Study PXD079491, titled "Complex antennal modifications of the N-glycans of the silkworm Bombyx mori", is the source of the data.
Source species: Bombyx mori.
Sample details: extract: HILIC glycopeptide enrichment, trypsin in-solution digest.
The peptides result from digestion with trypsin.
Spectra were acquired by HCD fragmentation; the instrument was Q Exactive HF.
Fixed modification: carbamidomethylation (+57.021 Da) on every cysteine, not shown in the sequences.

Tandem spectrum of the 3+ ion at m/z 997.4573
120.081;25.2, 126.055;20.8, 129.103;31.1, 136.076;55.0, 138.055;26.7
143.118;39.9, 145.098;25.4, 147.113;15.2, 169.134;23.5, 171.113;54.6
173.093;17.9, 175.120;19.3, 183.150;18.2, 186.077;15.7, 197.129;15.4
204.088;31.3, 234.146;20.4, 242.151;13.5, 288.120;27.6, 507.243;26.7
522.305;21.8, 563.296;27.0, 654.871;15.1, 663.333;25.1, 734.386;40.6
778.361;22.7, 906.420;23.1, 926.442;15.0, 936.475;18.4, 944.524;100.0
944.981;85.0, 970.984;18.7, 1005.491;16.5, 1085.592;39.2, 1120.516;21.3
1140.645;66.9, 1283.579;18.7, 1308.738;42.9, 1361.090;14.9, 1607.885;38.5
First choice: VAVEEYDAHPQYSFAYDVQDGVTGDSK
Probability: 90%
Could also be: none found
Chemical formula: C132H188N32O48; Precursor error: +8.3 ppm; Source protein: Putative cuticle protein (BmorCPR67, C0H6Q9); Precursor neutral mass: 2989.350 Da
Marked peaks: 120.081 = imm(F) | 129.103 = y1-H2O | 136.076 = imm(Y) | 143.118 = a2 | 147.113 = y1 | 171.113 = b2 | 234.146 = y2 | 507.243 = y5 | 663.333 = y7 | 778.361 = y8 | 906.420 = y9 | 1005.491 = y10 | 1120.516 = y11 | 1283.579 = y12 | 1361.090 = y24++